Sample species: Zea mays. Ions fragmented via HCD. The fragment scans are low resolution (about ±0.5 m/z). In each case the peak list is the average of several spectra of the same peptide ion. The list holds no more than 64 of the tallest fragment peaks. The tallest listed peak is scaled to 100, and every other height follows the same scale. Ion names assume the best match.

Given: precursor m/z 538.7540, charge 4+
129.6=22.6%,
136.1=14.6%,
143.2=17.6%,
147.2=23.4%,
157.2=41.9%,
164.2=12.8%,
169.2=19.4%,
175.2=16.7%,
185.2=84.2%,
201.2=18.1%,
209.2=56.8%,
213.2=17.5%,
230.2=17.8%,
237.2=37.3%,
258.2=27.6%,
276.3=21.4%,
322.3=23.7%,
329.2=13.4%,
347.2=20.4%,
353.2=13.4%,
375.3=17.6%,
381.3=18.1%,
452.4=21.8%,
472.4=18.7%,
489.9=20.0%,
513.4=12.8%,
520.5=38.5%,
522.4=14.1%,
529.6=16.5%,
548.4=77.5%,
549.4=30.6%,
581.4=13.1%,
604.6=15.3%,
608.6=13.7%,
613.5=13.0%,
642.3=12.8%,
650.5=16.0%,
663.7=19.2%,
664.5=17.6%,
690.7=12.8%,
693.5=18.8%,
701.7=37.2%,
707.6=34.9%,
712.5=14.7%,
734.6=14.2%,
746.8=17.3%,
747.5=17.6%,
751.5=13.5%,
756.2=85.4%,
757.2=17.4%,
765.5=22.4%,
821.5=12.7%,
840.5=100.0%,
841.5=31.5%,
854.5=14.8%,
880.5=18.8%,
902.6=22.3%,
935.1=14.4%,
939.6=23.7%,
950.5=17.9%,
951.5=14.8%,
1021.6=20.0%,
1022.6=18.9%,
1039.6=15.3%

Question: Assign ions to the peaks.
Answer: 147.2: y1; 157.2: a2; 185.2: b2; 258.2: y2-H2O; 276.3: y2; 375.3: y3; 381.3: b4-H2O; 513.4: b5; 520.5: y8^2; 522.4: y4; 548.4: b11-H2O^2; 613.5: y10^2; 642.3: b6; 650.5: y5; 707.6: y12^2; 756.2: y13^2; 765.5: y6; 880.5: b16-H2O^2; 902.6: y7; 935.1: y16^2; 1021.6: y8-H2O; 1039.6: y8

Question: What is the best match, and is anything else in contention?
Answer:
#1 LAVDNEPSTADHHDQFVEK (confidence 99%)

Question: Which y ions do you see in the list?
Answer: y1, y2, y3, y4, y5, y6, y7, y8, y10, y12, y13 and y16.

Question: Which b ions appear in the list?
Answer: b2, b5 and b6.

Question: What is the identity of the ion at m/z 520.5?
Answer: Peak at m/z 520.5, assigned y8^2: the last 8 residues (HHDQFVEK), charge 2+.